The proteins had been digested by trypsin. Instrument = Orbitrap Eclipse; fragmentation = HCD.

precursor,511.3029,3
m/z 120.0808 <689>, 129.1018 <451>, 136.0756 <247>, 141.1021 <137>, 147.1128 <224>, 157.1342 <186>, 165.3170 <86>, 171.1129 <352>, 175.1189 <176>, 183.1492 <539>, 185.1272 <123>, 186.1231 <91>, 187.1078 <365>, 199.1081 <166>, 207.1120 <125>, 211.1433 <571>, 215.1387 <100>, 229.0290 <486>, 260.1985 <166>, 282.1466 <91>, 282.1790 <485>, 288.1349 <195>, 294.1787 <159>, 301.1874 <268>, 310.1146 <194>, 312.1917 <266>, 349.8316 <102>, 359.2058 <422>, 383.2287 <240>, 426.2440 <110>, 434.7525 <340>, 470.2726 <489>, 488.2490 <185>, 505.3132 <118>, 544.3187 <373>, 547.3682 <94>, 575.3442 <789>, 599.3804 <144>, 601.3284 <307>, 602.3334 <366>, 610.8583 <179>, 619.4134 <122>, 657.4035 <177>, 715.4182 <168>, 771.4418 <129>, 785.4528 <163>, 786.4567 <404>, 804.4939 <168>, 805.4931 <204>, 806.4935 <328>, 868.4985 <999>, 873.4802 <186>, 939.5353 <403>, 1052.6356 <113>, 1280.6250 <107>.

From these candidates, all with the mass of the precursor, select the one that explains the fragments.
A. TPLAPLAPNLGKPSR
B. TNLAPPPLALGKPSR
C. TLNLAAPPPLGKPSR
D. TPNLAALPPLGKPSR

The peptide is TPLAPLAPNLGKPSR (A). b and y ions matched: 14 for A, 4 for B, 5 for C and 5 for D.

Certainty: 0.99
Labelled peaks: 868.4985 y8; 575.3442 y11²⁺; 470.2726 y9²⁺; 282.1790 int(PLA); 359.2058 y3; 939.5353 y9; 544.3187 y5; 171.1129 a2; 434.7525 y8²⁺; 312.1917 b3; 383.2287 b4; 610.8583 y12²⁺; 657.4035 y6; 175.1189 y1; 199.1081 b2; 294.1787 b3-H2O; 771.4418 y7; 426.2440 y8-NH3²⁺